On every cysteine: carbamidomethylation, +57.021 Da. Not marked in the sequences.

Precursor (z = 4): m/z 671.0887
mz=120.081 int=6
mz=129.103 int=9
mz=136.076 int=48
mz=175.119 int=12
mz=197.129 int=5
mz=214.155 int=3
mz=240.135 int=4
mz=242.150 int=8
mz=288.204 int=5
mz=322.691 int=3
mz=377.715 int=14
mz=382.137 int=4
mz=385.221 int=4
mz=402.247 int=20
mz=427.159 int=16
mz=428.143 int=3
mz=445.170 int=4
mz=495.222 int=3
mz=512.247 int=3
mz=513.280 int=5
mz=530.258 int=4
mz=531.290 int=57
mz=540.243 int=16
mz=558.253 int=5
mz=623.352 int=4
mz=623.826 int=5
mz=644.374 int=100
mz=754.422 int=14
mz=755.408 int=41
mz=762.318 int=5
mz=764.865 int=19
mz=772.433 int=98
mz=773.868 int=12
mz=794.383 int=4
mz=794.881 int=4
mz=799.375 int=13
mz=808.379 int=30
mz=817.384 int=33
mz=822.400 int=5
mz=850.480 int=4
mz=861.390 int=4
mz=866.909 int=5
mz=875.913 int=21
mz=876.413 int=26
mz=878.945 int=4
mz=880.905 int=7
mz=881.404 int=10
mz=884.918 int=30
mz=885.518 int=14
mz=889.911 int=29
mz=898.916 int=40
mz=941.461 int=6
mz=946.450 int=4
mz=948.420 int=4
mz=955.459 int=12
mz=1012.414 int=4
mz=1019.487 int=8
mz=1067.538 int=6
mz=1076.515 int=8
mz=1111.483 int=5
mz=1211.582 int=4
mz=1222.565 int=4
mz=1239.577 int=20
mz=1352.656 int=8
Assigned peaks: 120.081 immonium F | 136.076 immonium Y | 175.119 y1 | 214.155 int. IQ-CO | 242.150 int. IQ | 288.204 y2 | 322.691 y5++ | 377.715 y6-H2O++ | 385.221 y3-NH3 | 402.247 y3 | 427.159 b5-H2O | 428.143 b5-NH3 | 445.170 b5 | 513.280 y4-H2O | 530.258 a6 | 531.290 y4 | 540.243 b6-H2O | 558.253 b6 | 644.374 y5 | 754.422 y6-H2O | 755.408 y6-NH3 | 764.865 b14-H2O++ | 772.433 y6 | 773.868 b14++ | 808.379 b15-H2O++ | 817.384 b15++ | 885.518 y7 | 889.911 b16-H2O++ | 898.916 b16++ | 946.450 b17-H2O++ | 955.459 b17++ | 1019.487 b18++
Peptide matches:
  EGSGNIKVNNRDFN(deam)SYIQLENLR, 0.35
  EGSGNIKVNN(deam)RDFNSYIQLENLR, 0.35
  EGSGNIKVN(deam)NRDFNSYIQLENLR, 0.25
Positional isomers that this scan does not fully resolve.
Neutral mass: 2680.326 Da

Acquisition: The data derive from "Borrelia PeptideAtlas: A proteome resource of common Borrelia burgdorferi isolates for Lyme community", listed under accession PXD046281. The sample originates from Borreliella burgdorferi. The sample: run type: fraction series; strain: B31-5A4; extract: total proteome, high pH reversed-phase fractionation; fraction: fraction 4.